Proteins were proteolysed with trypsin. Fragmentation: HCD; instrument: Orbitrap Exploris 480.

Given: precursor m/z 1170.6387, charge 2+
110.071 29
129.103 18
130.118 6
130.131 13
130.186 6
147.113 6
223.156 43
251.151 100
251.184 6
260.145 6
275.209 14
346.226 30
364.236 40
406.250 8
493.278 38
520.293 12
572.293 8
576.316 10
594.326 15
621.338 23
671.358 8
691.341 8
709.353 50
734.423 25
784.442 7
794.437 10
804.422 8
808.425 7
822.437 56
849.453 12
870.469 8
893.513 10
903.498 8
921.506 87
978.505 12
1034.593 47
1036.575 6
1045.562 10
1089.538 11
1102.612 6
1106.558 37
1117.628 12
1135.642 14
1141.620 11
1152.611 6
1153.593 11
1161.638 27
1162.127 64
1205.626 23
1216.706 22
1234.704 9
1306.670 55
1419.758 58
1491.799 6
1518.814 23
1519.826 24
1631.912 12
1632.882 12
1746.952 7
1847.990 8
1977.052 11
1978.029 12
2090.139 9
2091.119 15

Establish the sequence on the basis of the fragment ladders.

The precursor's neutral mass is 2339.263 Da, given m/z 1170.6387 and charge 2+.

From a start of water plus a proton (19.018), the y ions read from the C-terminal end:
y1 147.113: +128.095 = K
y2 275.209: +128.096 = K
y3 406.250: +131.041 = M
y4 520.293: +114.043 = N
y5 621.338: +101.045 = T
y6 734.423: +113.085 = L/I
y7 849.453: +115.030 = D
y8 978.505: +129.052 = E
y9 1106.558: +128.053 = Q
y10 1205.626: +99.068 = V
y11 1306.670: +101.044 = T
y12 1419.758: +113.088 = L/I
y13 1518.814: +99.056 = V
y14 1631.912: +113.098 = L/I
y15 1746.952: +115.040 = D
y16 1847.990: +101.038 = T
y17 1977.052: +129.062 = E
y18 2090.139: +113.087 = L/I
What is left from the last y ion to MH+: 250.13 = tentatively H + L/I, order unknown

The b ladder begins at 1.007 (a proton) and is read from the N-terminus:
b2 251.151: +250.144 = tentatively H + L/I, order unknown
b3 364.236: +113.085 = L/I
b4 493.278: +129.042 = E
b5 594.326: +101.048 = T
b6 709.353: +115.027 = D
b7 822.437: +113.084 = L/I
b8 921.506: +99.069 = V
b9 1034.593: +113.087 = L/I
b10 1135.642: +101.049 = T
b11 1234.704: +99.062 = V
b13 1491.799: +257.095 = tentatively E + Q, order unknown

Combined: [250.144]LETDLVLTVQEDLTNMKK. These steps give only the mass of each gap. L is written for L/I.

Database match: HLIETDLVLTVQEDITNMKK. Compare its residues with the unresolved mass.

- HL: calculated 250.143, observed 250.144
Total: 2339.241 Da calculated, 2339.263 Da from the precursor.

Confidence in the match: almost certain
Peak annotations: y_1 147.113, y_2 275.209, y_3 406.250, y_4 520.293, y_5 621.338, y_6 734.423, y_7 849.453, y_8 978.505, y_9 1106.558, y_10 1205.626, y_11 1306.670, y_12 1419.758, y_13 1518.814, y_14 1631.912, y_15 1746.952, y_16 1847.990, y_17 1977.052, y_18 2090.139, y_18++ 1045.562, b_2 251.151, b_3 364.236, b_4 493.278, b_5 594.326, b_6 709.353, b_7 822.437, b_8 921.506, b_9 1034.593, b_10 1135.642, b_11 1234.704, b_13 1491.799, y_1-H2O 129.103, y_9-NH3 1089.538, b_3-H2O 346.226, b_5-H2O 576.316, b_6-H2O 691.341, b_7-H2O 804.422, b_8-H2O 903.498, b_10-H2O 1117.628, b_11-H2O 1216.706, a_2 223.156, a_8 893.513, p-H2O++ 1161.638, p-NH3++ 1162.127, int. MK 260.145, H immonium 110.071, y_13 isotope 1519.826